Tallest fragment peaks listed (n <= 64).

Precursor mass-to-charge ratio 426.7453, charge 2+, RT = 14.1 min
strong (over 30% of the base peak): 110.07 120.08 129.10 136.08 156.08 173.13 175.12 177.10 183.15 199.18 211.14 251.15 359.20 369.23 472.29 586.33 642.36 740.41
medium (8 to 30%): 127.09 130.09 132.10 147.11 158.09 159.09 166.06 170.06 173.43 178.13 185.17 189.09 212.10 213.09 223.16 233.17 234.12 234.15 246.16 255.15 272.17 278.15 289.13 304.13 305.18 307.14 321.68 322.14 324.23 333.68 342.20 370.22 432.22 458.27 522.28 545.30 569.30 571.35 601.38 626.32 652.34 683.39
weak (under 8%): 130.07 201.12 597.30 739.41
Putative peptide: LISSFASK (99%)
Formula: C39H65N9O12
Mass error: +0.9 ppm
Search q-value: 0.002
Source protein: Aminopeptidase P1 (APP1, F4JQH3)
Organism: Arabidopsis thaliana
Fragment assignments:
- imm F, 120.08
- a2, 199.18
- y1-H2O, 129.10
- y1, 147.11
- y6, 626.32
- y2, 234.15
- y1-NH3, 130.09
- y3, 305.18

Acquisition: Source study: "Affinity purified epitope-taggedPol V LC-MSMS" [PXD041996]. Species sampled: Arabidopsis thaliana. Recorded for this sample: strain: T87 cell line; material: cultured cells; genotype: stably expressing 3xFLAG-10xHis-NRPE1 and GFP; extract: anti-FLAG affinity purified Pol V complex; medium: JPL3 medium. Proteolysis: trypsin. Peptides were fragmented with HCD and the spectra were recorded on Q Exactive.